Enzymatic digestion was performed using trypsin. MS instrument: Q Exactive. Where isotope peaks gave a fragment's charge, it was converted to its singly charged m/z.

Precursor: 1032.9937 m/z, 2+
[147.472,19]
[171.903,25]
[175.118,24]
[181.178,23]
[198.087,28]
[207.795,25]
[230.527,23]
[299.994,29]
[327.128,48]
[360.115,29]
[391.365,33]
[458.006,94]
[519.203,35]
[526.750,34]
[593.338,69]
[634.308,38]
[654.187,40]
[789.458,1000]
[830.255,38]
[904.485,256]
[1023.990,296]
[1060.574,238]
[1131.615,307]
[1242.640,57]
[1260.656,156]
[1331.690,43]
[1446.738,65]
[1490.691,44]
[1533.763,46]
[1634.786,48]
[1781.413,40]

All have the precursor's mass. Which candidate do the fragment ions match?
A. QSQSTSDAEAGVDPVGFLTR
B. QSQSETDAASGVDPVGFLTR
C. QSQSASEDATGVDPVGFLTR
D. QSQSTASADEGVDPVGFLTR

Answer: A

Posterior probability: 99%
Fragment ions: 175.118 -> y1, 593.338 -> y5, 789.458 -> y7, 904.485 -> y8, 1060.574 -> y10, 1131.615 -> y11, 1260.656 -> y12, 1331.690 -> y13, 1446.738 -> y14, 1533.763 -> y15, 1634.786 -> y16, 1242.640 -> y12-H2O, 198.087 -> b2-H2O, 327.128 -> b3-NH3, 1023.990 -> p-H2O^2+